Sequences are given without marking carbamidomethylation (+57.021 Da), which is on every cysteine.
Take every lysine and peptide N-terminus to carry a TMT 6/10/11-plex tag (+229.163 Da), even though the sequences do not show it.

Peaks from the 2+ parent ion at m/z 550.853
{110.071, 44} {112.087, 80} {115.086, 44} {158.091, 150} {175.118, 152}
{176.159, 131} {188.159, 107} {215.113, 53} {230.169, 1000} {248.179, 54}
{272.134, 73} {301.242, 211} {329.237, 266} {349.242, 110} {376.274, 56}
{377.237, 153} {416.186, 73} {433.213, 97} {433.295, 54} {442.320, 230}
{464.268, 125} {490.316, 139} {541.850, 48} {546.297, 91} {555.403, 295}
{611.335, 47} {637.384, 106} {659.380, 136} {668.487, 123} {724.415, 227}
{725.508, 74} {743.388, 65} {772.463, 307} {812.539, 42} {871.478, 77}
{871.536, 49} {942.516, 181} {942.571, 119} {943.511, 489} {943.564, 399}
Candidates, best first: {"VLLIGSGGR": "very high"}
PTMs: only the fixed ones
Elemental formula: C46[13C]4H90N13[15N]O13
Monoisotopic mass: 1099.6916 Da
Share of listed intensity explained: 56%
Bond coverage: 7 of 8
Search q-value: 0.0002
Protein match: Trifunctional purine biosynthetic protein adenosine-3 (NEMVEDRAFT_v1g114087, A7SD96)
Residues: 5-13
Neutral mass: 1099.691 Da
Fragment annotation: 230.169: tag ion | 772.463: y8 | 555.403: b3 | 329.237: b1 | 442.320: b2 | 301.242: a1 | 175.118: y1 | 158.091: y1-NH3 | 659.380: y7 | 668.487: b4 | 433.213: y5 | 546.297: y6 | 112.087: immonium R-NH3 | 725.508: b5 | 416.186: y5-NH3 | 272.134: y3-NH3 | 215.113: y2-NH3 | 541.850: parent-H2O++ | 812.539: b6

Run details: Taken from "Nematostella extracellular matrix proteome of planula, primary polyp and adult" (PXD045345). The material is from Nematostella vectensis. Recorded for this sample: material: decellularized mesoglea (extracellular matrix). Protein cleavage by trypsin. The instrument in this experiment was Q Exactive.